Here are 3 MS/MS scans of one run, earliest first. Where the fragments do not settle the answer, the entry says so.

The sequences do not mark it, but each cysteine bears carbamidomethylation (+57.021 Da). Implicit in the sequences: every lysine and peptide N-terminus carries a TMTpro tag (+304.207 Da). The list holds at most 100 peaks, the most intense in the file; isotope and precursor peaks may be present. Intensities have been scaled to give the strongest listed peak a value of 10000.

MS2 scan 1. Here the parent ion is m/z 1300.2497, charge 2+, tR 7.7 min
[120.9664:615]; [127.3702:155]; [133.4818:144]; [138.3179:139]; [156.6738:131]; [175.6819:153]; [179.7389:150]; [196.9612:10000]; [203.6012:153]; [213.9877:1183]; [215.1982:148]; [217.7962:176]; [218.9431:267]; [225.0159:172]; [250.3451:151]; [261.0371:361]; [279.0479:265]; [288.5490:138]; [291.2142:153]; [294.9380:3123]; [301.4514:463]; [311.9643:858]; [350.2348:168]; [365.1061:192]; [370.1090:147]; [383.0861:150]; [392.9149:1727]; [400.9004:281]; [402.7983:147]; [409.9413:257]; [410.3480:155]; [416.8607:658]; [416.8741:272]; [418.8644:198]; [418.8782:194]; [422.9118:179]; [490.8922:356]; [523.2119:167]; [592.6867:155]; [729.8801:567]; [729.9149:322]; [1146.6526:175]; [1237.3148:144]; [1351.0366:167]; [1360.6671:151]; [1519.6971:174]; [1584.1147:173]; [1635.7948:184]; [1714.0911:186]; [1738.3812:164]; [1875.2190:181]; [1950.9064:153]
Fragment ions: none
Best match: none found

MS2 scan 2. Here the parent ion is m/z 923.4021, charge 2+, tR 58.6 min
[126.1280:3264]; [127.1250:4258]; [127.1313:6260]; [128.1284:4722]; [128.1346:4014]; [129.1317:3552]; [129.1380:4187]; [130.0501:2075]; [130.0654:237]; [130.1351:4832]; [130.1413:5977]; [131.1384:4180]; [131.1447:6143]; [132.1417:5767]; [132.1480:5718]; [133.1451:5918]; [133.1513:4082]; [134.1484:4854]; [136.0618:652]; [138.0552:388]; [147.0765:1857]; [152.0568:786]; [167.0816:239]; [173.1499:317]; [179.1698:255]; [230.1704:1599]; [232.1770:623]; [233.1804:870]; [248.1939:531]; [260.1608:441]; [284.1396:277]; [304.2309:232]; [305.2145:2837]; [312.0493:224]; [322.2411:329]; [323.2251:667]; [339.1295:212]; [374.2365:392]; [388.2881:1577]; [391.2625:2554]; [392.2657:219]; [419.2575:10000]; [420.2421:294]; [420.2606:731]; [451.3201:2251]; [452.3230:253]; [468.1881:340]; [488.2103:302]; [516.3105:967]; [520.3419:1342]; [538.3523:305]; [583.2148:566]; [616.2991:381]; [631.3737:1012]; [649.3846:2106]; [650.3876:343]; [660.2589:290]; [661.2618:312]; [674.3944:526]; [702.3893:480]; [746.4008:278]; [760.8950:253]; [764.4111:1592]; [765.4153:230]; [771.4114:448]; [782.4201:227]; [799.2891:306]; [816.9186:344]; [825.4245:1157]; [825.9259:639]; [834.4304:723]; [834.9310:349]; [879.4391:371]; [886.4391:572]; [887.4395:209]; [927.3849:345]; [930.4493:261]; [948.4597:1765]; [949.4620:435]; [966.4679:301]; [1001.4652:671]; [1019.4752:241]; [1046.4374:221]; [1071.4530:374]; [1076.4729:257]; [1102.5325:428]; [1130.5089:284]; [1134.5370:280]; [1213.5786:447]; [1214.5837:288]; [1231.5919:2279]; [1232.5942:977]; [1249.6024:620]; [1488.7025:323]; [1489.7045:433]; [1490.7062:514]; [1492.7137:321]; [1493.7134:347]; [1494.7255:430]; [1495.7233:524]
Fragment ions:
| m/z | ion |
|---|---|
| 451.32 | y1 +K |
| 419.26 | b1 +N |
| 516.31 | b2 +P |
| 702.39 | b3 +W |
| 520.34 | y2-H3PO4 |
| 649.38 | y3-H3PO4 |
| 764.41 | y4-H3PO4 |
| 879.44 | y5-H3PO4 |
| 1046.44 | y6-H3PO4 |
| 771.41 | b4-H3PO4 |
| 886.44 | b5-H3PO4 |
| 1001.47 | b6-H3PO4 |
| 1130.51 | b7-H3PO4 |
| 391.26 | a1 |
| 674.39 | a3 |
| 305.21 | tag ion |
| 126.13 | reporter |
| 127.13 | reporter |
| 127.13 | reporter |
| 128.13 | reporter |
| 128.13 | reporter |
| 129.13 | reporter |
| 129.14 | reporter |
| 130.14 | reporter |
| 130.14 | reporter |
| 131.14 | reporter |
| 131.14 | reporter |
| 132.14 | reporter |
| 132.15 | reporter |
| 133.15 | reporter |
| 133.15 | reporter |
| 134.15 | reporter |
| 392.27 | a1 isotope |
| 420.26 | b1 isotope |
| 452.32 | y1 isotope |
| 650.39 | y3-H3PO4 isotope |
| 765.42 | y4-H3PO4 isotope |
| 887.44 | b5-H3PO4 isotope |
Best match: NPWS(ph)DDES(ph)K [confident, 98%]
Formula: C61[13C]14H116N14[15N]4O31P2
Backbone bonds with an ion: 4 of 8
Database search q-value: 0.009

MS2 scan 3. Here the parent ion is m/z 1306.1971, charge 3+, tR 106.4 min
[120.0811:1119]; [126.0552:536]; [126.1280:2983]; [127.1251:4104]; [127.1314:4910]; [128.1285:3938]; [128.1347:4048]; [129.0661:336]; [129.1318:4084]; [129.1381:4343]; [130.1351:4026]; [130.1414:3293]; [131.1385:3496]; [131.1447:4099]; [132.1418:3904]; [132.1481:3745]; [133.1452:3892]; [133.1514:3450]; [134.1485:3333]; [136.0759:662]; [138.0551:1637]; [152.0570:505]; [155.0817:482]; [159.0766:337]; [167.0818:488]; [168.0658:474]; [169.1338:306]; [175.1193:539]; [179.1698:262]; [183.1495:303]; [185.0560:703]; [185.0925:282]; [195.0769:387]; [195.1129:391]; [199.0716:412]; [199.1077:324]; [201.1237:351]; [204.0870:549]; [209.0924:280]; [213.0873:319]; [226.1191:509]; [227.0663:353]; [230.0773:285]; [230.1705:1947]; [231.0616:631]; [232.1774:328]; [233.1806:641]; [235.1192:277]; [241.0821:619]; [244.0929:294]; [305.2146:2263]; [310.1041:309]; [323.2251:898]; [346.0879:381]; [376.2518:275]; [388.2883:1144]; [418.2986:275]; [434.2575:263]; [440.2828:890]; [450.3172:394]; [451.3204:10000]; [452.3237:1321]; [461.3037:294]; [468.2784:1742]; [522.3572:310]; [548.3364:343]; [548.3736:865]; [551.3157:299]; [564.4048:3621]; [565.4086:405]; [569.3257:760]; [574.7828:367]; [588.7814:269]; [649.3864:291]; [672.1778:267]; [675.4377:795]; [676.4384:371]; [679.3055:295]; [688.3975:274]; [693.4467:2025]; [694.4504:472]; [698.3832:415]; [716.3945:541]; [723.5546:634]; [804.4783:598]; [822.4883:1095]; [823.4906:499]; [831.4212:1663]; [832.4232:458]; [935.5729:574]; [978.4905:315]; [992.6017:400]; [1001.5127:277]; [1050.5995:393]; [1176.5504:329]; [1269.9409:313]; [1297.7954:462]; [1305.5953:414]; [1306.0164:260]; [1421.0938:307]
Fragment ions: none
Best match: unknown

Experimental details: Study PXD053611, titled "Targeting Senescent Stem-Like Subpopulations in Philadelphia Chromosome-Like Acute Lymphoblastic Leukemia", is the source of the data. Species of origin: Mus musculus. Sample conditions: run type: fraction series; material: leukemia cells from xenograft; health: CRLF2-rearranged Ph-like B-cell acute lymphoblastic leukemia; treatment: ruxolitinib in vivo; extract: TiO2 phosphopeptide enrichment; mixed channels: ruxolitinib 0, 3, 7, 28, 56 days in two xenograft models; fraction: 12. Protease: trypsin. Data were collected with HCD fragmentation on Q Exactive HF.